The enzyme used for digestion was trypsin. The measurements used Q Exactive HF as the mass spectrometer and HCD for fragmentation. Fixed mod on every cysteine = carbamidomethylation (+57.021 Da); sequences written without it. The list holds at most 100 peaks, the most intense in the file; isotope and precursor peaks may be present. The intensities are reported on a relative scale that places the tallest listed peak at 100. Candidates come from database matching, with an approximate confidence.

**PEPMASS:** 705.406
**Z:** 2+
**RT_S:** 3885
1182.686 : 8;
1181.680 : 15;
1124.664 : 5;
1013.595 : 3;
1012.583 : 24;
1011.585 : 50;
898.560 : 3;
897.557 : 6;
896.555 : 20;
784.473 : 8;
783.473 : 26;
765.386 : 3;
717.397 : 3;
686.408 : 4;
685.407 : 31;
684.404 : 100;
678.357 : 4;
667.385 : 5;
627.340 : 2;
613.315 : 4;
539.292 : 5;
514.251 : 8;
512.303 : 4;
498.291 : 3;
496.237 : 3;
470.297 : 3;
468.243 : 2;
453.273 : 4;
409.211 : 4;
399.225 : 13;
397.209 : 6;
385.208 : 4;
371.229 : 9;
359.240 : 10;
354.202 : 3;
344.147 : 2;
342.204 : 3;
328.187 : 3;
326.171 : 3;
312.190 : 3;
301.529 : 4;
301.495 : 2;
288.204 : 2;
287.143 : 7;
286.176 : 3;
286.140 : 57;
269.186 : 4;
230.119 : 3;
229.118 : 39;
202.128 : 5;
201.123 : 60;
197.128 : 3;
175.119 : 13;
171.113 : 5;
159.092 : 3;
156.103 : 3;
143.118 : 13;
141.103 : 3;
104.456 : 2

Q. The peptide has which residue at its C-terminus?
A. That is arginine (R).

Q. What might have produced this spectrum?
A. DIGIDLVPVEALR, 0.99

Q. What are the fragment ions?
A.
m/z 143.118: internal IG-28
m/z 171.113: internal IG
m/z 175.119: y(1)
m/z 197.128: internal VP
m/z 201.123: a(2)
m/z 202.128: a(2) iso1
m/z 229.118: b(2)
m/z 230.119: b(2) iso1
m/z 286.140: b(3)
m/z 287.143: b(3) iso1
m/z 288.204: y(2)
m/z 326.171: internal PVE
m/z 328.187: internal DLV
m/z 342.204: internal IDL
m/z 359.240: y(3)
m/z 371.229: a(4)
m/z 397.209: internal PVEA
m/z 399.225: b(4)
m/z 496.237: b(5)-18
m/z 514.251: b(5)
m/z 627.340: b(6)
m/z 684.404: y(6)
m/z 685.407: y(6) iso1
m/z 686.408: y(6) iso2
m/z 783.473: y(7)
m/z 784.473: y(7) iso1
m/z 896.555: y(8)
m/z 897.557: y(8) iso1
m/z 898.560: y(8) iso2
m/z 1011.585: y(9)
m/z 1012.583: y(9) iso1
m/z 1013.595: y(9) iso2
m/z 1124.664: y(10)
m/z 1181.680: y(11)
m/z 1182.686: y(11) iso1

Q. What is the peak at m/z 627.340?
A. For m/z 627.340, the assignment is b(6): the first 6 residues (DIGIDL), charge 1+.